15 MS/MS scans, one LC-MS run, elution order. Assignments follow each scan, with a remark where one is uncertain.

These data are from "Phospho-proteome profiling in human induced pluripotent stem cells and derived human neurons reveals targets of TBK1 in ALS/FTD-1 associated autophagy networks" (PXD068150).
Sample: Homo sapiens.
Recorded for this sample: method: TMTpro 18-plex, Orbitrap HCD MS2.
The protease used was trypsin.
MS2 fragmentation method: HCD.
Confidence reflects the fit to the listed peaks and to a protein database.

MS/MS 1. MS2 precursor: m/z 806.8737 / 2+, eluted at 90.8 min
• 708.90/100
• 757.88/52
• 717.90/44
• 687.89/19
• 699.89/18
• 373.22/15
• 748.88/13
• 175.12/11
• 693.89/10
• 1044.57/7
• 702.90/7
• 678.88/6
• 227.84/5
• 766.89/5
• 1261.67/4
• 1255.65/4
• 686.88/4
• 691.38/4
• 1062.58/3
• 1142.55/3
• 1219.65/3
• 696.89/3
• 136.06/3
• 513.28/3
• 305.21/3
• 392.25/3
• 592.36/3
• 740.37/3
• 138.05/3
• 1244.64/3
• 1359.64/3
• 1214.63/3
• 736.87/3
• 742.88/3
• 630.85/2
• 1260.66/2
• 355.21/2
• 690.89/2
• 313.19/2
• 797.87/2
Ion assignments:
175.12: y1+ +R
373.22: y3+ +PT
392.25: b1+ +(+304.21)-S
592.36: b3+ +SL
355.21: y3-H2O+
513.28: y5-H3PO4+
1142.55: b8-H3PO4+
757.88: prec-H3PO4++
797.87: prec-H2O++
305.21: tag ion
Sequence: (+304.21)-SSLS(+79.97)SRGT(+79.97)PTR (prob. 45%); alternatively (+304.21)-SSLSS(+79.97)RGT(+79.97)PTR (prob. 40%)
Positional isomers that this scan does not fully resolve.

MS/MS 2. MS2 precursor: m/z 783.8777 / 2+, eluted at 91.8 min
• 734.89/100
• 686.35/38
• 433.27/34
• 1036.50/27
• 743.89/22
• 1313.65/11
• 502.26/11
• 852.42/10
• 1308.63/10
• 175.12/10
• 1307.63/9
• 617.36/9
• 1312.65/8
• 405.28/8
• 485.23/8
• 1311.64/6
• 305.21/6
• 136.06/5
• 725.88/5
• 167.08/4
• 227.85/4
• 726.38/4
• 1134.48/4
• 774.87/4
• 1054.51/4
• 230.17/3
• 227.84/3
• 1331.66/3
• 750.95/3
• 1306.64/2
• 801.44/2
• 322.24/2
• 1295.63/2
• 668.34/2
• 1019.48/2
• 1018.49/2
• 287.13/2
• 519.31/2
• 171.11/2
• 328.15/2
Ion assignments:
175.12: y1+ +R
502.26: y4+ +PTE
686.35: y6+ +PS
1134.48: y10+
433.27: b1+ +(+304.21)-Q
617.36: b3+ +PS
287.13: y2-NH3+
485.23: y4-NH3+
668.34: y6-H2O+
852.42: y8-H3PO4+
1036.50: y10-H3PO4+
405.28: a1+
734.89: prec-H3PO4++
774.87: prec-H2O++
328.15: int PTE
305.21: tag ion
Sequence: (+304.21)-QPSPS(+79.97)PSPTER (prob. 80%); alternatively (+304.21)-QPSPSPS(+79.97)PTER (prob. 20%)
Positional isomers that this scan does not fully resolve.

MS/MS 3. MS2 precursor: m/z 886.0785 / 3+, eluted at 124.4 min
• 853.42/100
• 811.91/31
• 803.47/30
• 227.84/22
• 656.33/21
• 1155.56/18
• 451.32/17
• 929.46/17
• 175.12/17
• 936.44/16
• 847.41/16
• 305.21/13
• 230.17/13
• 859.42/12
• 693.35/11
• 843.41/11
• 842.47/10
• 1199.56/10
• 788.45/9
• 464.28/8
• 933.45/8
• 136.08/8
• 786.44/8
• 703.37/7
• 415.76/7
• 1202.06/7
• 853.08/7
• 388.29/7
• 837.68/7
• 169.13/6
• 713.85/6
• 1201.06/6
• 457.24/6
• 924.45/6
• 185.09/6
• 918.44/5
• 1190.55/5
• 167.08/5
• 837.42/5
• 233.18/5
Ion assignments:
175.12: y1+ +R
703.37: y7+
929.46: y9+ +PE
1155.56: y11+ +PE
656.33: y12++ +R
713.85: y13++ +D
811.91: y15++ +PV
693.35: b3+ +(+304.21)-SWD
457.24: y4-NH3+
933.45: y18-H3PO4++
936.44: b6-H3PO4+
853.42: prec-H3PO4+++
167.08: int SP-H2O
185.09: int SP
305.21: tag ion
Sequence: (+304.21)-SWDSSS(+79.97)PVDRPEPEAASPTTR (prob. 65%); alternatively (+304.21)-SWDS(+79.97)SSPVDRPEPEAASPTTR (prob. 15%); alternatively (+304.21)-SWDSS(+79.97)SPVDRPEPEAASPTTR (prob. 10%)
Positional isomers that this scan does not fully resolve.

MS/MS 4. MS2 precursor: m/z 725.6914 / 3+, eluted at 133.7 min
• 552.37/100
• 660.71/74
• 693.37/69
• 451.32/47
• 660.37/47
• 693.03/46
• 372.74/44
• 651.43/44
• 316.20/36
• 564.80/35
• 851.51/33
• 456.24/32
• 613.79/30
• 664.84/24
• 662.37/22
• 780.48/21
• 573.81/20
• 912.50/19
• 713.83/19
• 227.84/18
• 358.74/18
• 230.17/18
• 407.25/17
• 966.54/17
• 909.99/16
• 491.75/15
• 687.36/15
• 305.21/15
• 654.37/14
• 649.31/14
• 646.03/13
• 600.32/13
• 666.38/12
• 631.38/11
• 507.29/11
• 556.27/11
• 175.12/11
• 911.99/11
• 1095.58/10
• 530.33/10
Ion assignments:
451.32: y1+ +K(+304.21)
552.37: y2+ +T
651.43: y3+ +V
780.48: y4+ +E
851.51: y5+ +A
966.54: y6+ +D
1095.58: y7+ +E
631.38: b3-H3PO4+
316.20: b3-H3PO4++
372.74: b4-H3PO4++
456.24: b5-H3PO4++
491.75: b6-H3PO4++
556.27: b7-H3PO4++
613.79: b8-H3PO4++
649.31: b9-H3PO4++
713.83: b10-H3PO4++
693.03: prec-H3PO4+++
305.21: tag ion
693.37: prec-H3PO4+++ isotope
Sequence: (+304.21)-RTS(+79.97)LS(+79.97)AEDAEVTK(+304.21) (prob. 85%); alternatively (+304.21)-RT(+79.97)SLS(+79.97)AEDAEVTK(+304.21) (prob. 10%)
Positional isomers that this scan does not fully resolve.
Monoisotopic mass: 2174.0518 Da; Precursor mass error: +0.2 ppm; Bond coverage: 7 of 12; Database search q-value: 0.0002; Residues the ladder does not order: R1-A6

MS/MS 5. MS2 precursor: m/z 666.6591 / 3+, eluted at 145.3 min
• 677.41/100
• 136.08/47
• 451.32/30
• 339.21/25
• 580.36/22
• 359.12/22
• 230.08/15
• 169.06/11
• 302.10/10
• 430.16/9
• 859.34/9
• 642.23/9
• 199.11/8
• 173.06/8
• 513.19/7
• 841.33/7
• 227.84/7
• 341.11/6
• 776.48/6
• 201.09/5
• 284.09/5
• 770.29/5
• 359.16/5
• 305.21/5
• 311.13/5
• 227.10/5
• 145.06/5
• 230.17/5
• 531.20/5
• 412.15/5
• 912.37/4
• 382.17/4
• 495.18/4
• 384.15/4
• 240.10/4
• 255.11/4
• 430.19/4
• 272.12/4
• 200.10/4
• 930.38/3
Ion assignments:
451.32: y1+ +K(+304.21)
580.36: y2+ +E
677.41: y3+ +P
339.21: y3++
776.48: y4+ +V
302.10: b3+ +(+42.01)-SGD
359.12: b4+ +G
430.16: b5+ +A
531.20: b6+ +T
859.34: b9+ +EQA
930.38: b10+ +A
169.06: b2-H2O+
284.09: b3-H2O+
341.11: b4-H2O+
412.15: b5-H2O+
513.19: b6-H2O+
642.23: b7-H2O+
770.29: b8-H2O+
841.33: b9-H2O+
912.37: b10-H2O+
145.06: int GD-CO
173.06: int GD
199.11: int PE-CO
200.10: int QA
201.09: int AE
227.10: int PE
230.08: int GDG
272.12: int AAE
359.16: int TEQ
430.19: int ATEQ
136.08: imm Y
305.21: tag ion
Sequence: (+42.01)-SGDGATEQAAEYVPEK(+304.21) (prob. 99%)
Monoisotopic mass: 1996.9550 Da; Precursor mass error: +0.2 ppm; Bond coverage: 10 of 15; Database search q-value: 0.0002; Residues the ladder does not order: S1-D3, E7-A9, E11-Y12

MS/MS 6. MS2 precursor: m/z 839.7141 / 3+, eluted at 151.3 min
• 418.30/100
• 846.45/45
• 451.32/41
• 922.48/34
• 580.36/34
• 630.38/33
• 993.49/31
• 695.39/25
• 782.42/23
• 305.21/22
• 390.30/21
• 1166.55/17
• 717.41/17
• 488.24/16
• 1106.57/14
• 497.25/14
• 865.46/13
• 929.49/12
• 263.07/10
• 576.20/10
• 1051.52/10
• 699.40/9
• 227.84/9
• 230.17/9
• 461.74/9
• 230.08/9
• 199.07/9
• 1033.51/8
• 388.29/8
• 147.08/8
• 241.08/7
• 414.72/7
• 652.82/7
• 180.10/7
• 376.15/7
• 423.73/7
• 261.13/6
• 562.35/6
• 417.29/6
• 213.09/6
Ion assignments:
451.32: y1+ +K(+304.21)
580.36: y2+ +E
695.39: y3+ +D
782.42: y4+ +S
418.30: b1+ +(+304.21)-I
630.38: b3+ +PD
717.41: b4+ +S
846.45: b5+ +E
993.49: b6+ +M(+15.99)
1106.57: b7+ +L
562.35: y2-H2O+
865.46: y5-H3PO4+
922.48: y6-H3PO4+
461.74: y6-H3PO4++
1051.52: y7-H3PO4+
1166.55: y8-H3PO4+
699.40: b4-H2O+
929.49: b6-CH4SO+
390.30: a1+
213.09: int PD
261.13: int M(+15.99)L
263.07: int M(+15.99)D
376.15: int LM(+15.99)D
576.20: int PDSEM(+15.99)
305.21: tag ion
Sequence: (+304.21)-IPDSEM(+15.99)LM(+15.99)DEGT(+79.97)SDEK(+304.21) (prob. 90%); alternatively (+304.21)-IPDSEM(+15.99)LM(+15.99)DEGTS(+79.97)DEK(+304.21) (prob. 5%)
Positional isomers that this scan does not fully resolve.
Monoisotopic mass: 2516.1196 Da; Precursor mass error: +0.3 ppm; Bond coverage: 10 of 15; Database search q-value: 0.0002; Residues the ladder does not order: P2-D3, M8-T12

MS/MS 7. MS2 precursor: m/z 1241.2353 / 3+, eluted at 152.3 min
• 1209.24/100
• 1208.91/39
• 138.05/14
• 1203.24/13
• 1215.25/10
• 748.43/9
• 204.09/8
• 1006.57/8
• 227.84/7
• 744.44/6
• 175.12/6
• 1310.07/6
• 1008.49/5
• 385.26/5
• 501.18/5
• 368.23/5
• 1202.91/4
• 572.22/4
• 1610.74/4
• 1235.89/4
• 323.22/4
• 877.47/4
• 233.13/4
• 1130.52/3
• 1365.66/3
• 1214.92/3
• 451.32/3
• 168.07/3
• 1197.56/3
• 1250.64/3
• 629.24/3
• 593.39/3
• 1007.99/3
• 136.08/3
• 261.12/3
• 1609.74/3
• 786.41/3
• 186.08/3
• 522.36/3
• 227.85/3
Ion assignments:
175.12: y1+ +R
385.26: y3+ +PL
744.44: y6+ +PYV
1006.57: y8+ +YV
1250.64: y10+ +ED
1365.66: y11+ +D
1609.74: y13+ +ED
748.43: b4+
877.47: b5+ +E
368.23: y3-NH3+
1007.99: b17-H3PO4++
136.08: imm Y
1008.49: b17-H3PO4++ isotope
1610.74: y13+ isotope
Sequence: (+304.21)-ARTDEVPAGGSRS(+79.97)EAEDEDDEDYVPYVPLR (prob. 50%); alternatively (+304.21)-ARTDEVPAGGS(+79.97)RSEAEDEDDEDYVPYVPLR (prob. 40%)
Positional isomers that this scan does not fully resolve.

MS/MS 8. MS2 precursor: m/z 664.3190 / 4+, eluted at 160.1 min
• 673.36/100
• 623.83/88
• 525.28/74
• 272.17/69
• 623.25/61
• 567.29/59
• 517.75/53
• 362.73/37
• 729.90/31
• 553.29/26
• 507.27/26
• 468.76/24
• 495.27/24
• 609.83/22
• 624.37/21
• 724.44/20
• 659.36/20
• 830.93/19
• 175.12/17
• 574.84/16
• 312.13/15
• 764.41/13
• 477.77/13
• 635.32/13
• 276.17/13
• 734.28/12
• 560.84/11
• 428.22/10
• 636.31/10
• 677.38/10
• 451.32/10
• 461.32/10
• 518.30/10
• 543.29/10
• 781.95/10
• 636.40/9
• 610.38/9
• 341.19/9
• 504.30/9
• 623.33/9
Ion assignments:
175.12: y1+ +R
272.17: y2+ +P
623.25: y5+ +PSS(+79.97)
312.13: y5++
461.32: b1+ +(+304.21)-R
517.75: b6++
567.29: b7++ +V
623.83: b8++ +I
673.36: b9++ +V
729.90: b10++ +L
830.93: b12++ +SD
341.19: y3-H3PO4+
428.22: y4-H3PO4+
525.28: y5-H3PO4+
734.28: y6-NH3+
724.44: b4-H3PO4+
362.73: b4-H3PO4++
468.76: b6-H3PO4++
518.30: b7-H3PO4++
574.84: b8-H3PO4++
624.37: b9-H3PO4++
764.41: b11-H2O++
781.95: b12-H3PO4++
Sequence: (+304.21)-RPPS(+79.97)PDVIVLSDNEQPSS(+79.97)PR (prob. 95%)
Monoisotopic mass: 2653.2475 Da; Precursor mass error: -0.2 ppm; Bond coverage: 10 of 19; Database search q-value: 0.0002; Residues the ladder does not order: P2-D6, S11-D12, N13-Q15, P16-S18

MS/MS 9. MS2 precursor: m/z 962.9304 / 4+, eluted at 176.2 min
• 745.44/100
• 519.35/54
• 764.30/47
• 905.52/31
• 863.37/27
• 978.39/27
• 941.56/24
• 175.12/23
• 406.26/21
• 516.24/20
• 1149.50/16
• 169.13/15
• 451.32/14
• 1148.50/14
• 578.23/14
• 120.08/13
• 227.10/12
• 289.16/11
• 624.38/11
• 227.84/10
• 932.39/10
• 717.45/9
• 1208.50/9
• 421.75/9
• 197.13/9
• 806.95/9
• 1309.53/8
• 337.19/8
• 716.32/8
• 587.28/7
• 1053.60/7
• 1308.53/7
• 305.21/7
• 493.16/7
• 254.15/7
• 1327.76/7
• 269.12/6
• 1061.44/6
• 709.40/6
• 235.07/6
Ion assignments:
175.12: y1+ +R
289.16: y2+ +N
578.23: y4+ +C(+57.02)E
764.30: y6+ +GE
863.37: y7+ +V
978.39: y8+ +D
1148.50: y10+ +GL
1308.53: y11+ +C(+57.02)
406.26: b1+ +(+304.21)-T
519.35: b2+ +L
745.44: b4+ +PE
941.56: b6+ +PV
717.45: a4+
169.13: int PV-CO
197.13: int PV
227.10: int PE
235.07: int SM(+15.99)
254.15: int PVG
493.16: int SM(+15.99)EE
305.21: tag ion
1149.50: y10+ isotope
1309.53: y11+ isotope
Sequence: (+304.21)-TLPEPVGT(+79.97)QVSM(+15.99)EEIQNESAC(+57.02)GLDVGEC(+57.02)ENR (prob. 35%); alternatively (+304.21)-TLPEPVGTQVS(+79.97)M(+15.99)EEIQNESAC(+57.02)GLDVGEC(+57.02)ENR (prob. 30%); alternatively (+304.21)-TLPEPVGTQVSM(+15.99)EEIQNES(+79.97)AC(+57.02)GLDVGEC(+57.02)ENR (prob. 25%)
Positional isomers that this scan does not fully resolve.

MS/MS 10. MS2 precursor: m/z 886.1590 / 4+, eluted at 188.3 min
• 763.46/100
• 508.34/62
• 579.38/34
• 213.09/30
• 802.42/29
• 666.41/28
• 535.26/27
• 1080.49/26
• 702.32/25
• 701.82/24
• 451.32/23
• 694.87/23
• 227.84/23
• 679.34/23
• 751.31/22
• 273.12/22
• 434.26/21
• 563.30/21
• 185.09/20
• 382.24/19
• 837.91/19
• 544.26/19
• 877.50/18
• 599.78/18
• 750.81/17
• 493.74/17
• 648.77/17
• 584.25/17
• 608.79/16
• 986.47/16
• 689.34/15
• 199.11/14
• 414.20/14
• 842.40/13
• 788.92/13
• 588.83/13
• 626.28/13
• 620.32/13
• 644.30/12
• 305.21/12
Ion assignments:
451.32: y1+ +K(+304.21)
508.34: y2+ +G
579.38: y3+ +A
666.41: y4+ +S
763.46: y5+ +P
382.24: y5++
877.50: y6+ +N
588.83: y9++ +PTT
694.87: y11++ +PD
434.26: b1+ +(+304.21)-E
563.30: b2+ +E
620.32: b3+ +G
689.34: b4-H3PO4+
802.42: b5-H3PO4+
185.09: int PS
199.11: int PT
213.09: int PD
273.12: int SGQ
414.20: int PTTN
626.28: int PDPTTN
305.21: tag ion
Sequence: (+304.21)-EEGS(+79.97)LS(+79.97)DTEADAVSGQLPDPTTNPSAGK(+304.21) (prob. 50%); alternatively (+304.21)-EEGS(+79.97)LSDT(+79.97)EADAVSGQLPDPTTNPSAGK(+304.21) (prob. 20%); alternatively (+304.21)-EEGS(+79.97)LSDTEADAVS(+79.97)GQLPDPTTNPSAGK(+304.21) (prob. 10%); alternatively (+304.21)-EEGSLS(+79.97)DT(+79.97)EADAVSGQLPDPTTNPSAGK(+304.21) (prob. 5%)
Positional isomers that this scan does not fully resolve.

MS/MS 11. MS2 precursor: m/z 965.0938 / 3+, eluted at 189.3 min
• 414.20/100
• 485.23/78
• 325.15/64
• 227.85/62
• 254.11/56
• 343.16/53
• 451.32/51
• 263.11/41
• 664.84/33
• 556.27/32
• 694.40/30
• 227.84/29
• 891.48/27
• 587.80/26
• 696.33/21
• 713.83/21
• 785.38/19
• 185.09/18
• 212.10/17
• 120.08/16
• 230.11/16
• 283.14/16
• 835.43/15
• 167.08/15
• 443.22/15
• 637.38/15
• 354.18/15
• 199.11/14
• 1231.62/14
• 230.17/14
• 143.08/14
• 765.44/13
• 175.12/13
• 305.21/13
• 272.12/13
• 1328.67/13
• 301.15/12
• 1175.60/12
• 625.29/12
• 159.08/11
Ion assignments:
451.32: y1+ +K(+304.21)
637.38: y3+ +GE
694.40: y4+ +G
765.44: y5+ +A
713.83: y12++
185.09: b2+ +(+42.01)-AA
272.12: b3+ +S
343.16: b4+ +A
414.20: b5+ +A
485.23: b6+ +A
556.27: b7+ +A
785.38: b10+ +SAA
891.48: y7-H3PO4+
587.80: y10-H3PO4++
1231.62: y11-H3PO4+
1328.67: y12-H3PO4+
664.84: y12-H3PO4++
167.08: b2-H2O+
254.11: b3-H2O+
325.15: b4-H2O+
625.29: b8-H2O+
696.33: b9-H2O+
143.08: int AA
159.08: int AS
212.10: int GPG
230.11: int ASA
301.15: int ASAA
305.21: tag ion
Sequence: (+42.01)-AASAAAASAAAASAASGS(+79.97)PGPGEGS(+79.97)AGGEK(+304.21) (prob. 55%); alternatively (+42.01)-AASAAAASAAAAS(+79.97)AASGSPGPGEGS(+79.97)AGGEK(+304.21) (prob. 25%); alternatively (+42.01)-AASAAAASAAAASAAS(+79.97)GSPGPGEGS(+79.97)AGGEK(+304.21) (prob. 20%)
Positional isomers that this scan does not fully resolve.

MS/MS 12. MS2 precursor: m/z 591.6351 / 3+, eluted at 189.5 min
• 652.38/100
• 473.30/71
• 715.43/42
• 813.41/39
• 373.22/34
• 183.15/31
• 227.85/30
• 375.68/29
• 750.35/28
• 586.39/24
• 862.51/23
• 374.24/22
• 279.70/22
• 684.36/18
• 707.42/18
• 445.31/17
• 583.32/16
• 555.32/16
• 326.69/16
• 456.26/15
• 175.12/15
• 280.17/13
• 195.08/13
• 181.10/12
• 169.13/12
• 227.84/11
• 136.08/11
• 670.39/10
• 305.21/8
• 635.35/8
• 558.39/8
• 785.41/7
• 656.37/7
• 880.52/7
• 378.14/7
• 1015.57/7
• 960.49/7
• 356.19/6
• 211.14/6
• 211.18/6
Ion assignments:
175.12: y1+ +R
373.22: y3+ +PT
750.35: y6+ +PVT(+79.97)
375.68: y6++
960.49: y8+ +PL
684.36: b3+ +(+304.21)-S(+79.97)VI
813.41: b4+ +E
356.19: y3-NH3+
456.26: y4-H3PO4+
555.32: y5-H3PO4+
652.38: y6-H3PO4+
326.69: y6-H3PO4++
862.51: y8-H3PO4+
473.30: b2-H3PO4+
586.39: b3-H3PO4+
715.43: b4-H3PO4+
656.37: a3+
785.41: a4+
183.15: int PL-CO
211.14: int PL
378.14: int PVT(+79.97)
305.21: tag ion
Sequence: (+304.21)-S(+79.97)VIEPLPVT(+79.97)PTR (prob. 99%)
Monoisotopic mass: 1771.8847 Da; Precursor mass error: -0.7 ppm; Bond coverage: 5 of 11; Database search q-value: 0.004; Residues the ladder does not order: S1-I3, P5-L6, P7-T9, P10-T11

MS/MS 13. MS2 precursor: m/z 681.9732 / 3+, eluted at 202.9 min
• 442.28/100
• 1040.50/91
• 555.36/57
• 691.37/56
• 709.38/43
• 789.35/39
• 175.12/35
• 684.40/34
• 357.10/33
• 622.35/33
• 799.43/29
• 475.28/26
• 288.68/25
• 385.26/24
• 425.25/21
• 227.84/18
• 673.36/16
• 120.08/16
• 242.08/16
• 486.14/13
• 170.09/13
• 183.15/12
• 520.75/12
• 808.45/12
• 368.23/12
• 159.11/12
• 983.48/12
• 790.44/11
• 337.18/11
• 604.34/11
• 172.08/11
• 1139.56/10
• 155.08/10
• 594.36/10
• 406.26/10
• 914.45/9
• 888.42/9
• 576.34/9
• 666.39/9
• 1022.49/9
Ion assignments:
175.12: y1+ +R
385.26: y3+ +PI
442.28: y4+ +G
555.36: y5+ +L
684.40: y6+ +E
799.43: y7+ +D
914.45: y8+ +D
406.26: b1+ +(+304.21)-T
368.23: y3-NH3+
425.25: y4-NH3+
666.39: y6-H2O+
983.48: y9-H3PO4+
1040.50: y10-H3PO4+
520.75: y10-H3PO4++
1139.56: y11-H3PO4+
475.28: b2-H3PO4+
622.35: b3-H3PO4+
709.38: b4-H3PO4+
789.35: b4-H2O+
808.45: b5-H3PO4+
888.42: b5-H2O+
155.08: int GP
120.08: imm F
Sequence: (+304.21)-TS(+79.97)FSVGS(+79.97)DDELGPIR (prob. 95%)
Monoisotopic mass: 2042.8924 Da; Precursor mass error: +2.6 ppm; Bond coverage: 8 of 14; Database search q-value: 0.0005; Residues the ladder does not order: S2-S7, P13-I14

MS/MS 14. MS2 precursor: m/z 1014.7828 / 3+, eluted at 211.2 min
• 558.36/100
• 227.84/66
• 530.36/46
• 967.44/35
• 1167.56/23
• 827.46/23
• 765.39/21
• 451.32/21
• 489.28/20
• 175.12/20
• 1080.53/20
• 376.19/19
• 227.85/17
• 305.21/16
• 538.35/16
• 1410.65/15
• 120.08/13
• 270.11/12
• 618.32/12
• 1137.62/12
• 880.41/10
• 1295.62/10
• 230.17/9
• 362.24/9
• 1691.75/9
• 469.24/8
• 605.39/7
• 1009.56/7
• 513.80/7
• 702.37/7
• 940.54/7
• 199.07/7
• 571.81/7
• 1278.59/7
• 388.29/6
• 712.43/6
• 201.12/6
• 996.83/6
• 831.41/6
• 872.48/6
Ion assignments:
175.12: y1+ +R
376.19: y3+ +SN
489.28: y4+ +I
618.32: y5+ +E
765.39: y6+ +F
880.41: y7+ +D
967.44: y8+ +S
1080.53: y9+ +L
1167.56: y10+ +S
1295.62: y11+ +Q
1410.65: y12+ +D
362.24: b1+ +(+304.21)-G
558.36: b3+ +PV
712.43: b5+ +PG
827.46: b6+ +D
940.54: b7+ +L
1278.59: y11-NH3+
1009.56: b8-H3PO4+
1137.62: b9-H3PO4+
530.36: a3+
201.12: int SL
270.11: int PGD
120.08: imm F
305.21: tag ion
Sequence: (+304.21)-GPVPGDLS(+79.97)QTS(+79.97)EDQSLSDFEISNR (prob. 55%); alternatively (+304.21)-GPVPGDLS(+79.97)QT(+79.97)SEDQSLSDFEISNR (prob. 30%); alternatively (+304.21)-GPVPGDLSQT(+79.97)S(+79.97)EDQSLSDFEISNR (prob. 10%)
Positional isomers that this scan does not fully resolve.

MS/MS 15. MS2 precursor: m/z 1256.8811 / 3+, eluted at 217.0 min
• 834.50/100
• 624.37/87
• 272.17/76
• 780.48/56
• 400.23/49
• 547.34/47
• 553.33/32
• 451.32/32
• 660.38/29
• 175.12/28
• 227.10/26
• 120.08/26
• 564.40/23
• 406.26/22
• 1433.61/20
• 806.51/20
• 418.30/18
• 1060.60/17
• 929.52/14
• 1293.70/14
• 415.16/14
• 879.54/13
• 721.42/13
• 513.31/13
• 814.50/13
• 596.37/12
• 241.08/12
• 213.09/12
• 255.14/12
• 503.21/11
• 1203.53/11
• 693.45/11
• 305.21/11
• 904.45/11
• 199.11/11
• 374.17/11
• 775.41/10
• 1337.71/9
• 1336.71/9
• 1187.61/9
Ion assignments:
175.12: y1+ +R
272.17: y2+ +P
400.23: y3+ +Q
513.31: y4+ +I
660.38: y5+ +F
775.41: y6+ +D
904.45: y7+ +E
406.26: b1+ +(+304.21)-T
553.33: b2+ +F
624.37: b3+ +A
721.42: b4+ +P
834.50: b5+ +L
1060.60: b7+ +PE
1336.71: b9+ +FE
255.14: y2-NH3+
1203.53: y10-H3PO4+
1433.61: y12-H3PO4+
596.37: a3+
806.51: a5+
199.11: int PE-CO
227.10: int PE
374.17: int PEF
503.21: int PEFE
120.08: imm F
305.21: tag ion
1337.71: b9+ isotope
Sequence: (+304.21)-TFAPLPEFEQEEDDGEVTEDS(+79.97)DEDFIQPR (prob. 95%)
Monoisotopic mass: 3767.6212 Da; Precursor mass error: +0.1 ppm; Bond coverage: 14 of 28; Residues the ladder does not order: P6-E7, F8-E9, Q10-D22